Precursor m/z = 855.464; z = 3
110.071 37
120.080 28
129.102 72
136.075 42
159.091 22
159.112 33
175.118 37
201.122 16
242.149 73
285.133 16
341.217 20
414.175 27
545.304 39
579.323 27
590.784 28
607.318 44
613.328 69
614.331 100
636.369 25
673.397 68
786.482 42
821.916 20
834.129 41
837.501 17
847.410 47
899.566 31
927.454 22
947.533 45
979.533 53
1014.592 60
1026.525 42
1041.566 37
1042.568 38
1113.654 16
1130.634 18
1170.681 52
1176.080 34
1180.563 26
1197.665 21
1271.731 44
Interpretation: IQVEHPVTEM[+15.9949]ITGVDLIKEQLR
How sure: near certain
Formula: C112H190N30O36S; Intensity explained: 54%; Cleavages seen: 13 of 21; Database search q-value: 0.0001; Protein's organism: Vibrio cholerae; Residues the ladder does not order: I1-Q2, E4-H5, P6-M10, E19-L21
Marked peaks: 242.15: b2+ | 673.40: y5+ | 1014.59: y8+ | 979.53: y17++ | 1170.68: y10+ | 947.53: y17-CH4SO++ | 1271.73: y11+ | 607.32: b5+ | 786.48: y6+ | 834.13: parent-CH4SO+++ | 545.30: y4+ | 175.12: y1+ | 110.07: imm. H | 899.57: y7+ | 590.78: b10++ | 579.32: a5+ | 1180.56: b10+ | 636.37: y11++ | 341.22: b3+ | 201.12: int VT | 1113.65: y9+

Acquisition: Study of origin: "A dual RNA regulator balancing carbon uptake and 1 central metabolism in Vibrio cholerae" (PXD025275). The sample was prepared from Vibrio cholerae O1 biovar El Tor str. N16961. Digestion of the proteins employed trypsin. Fragmentation: HCD; instrument: Q Exactive Plus.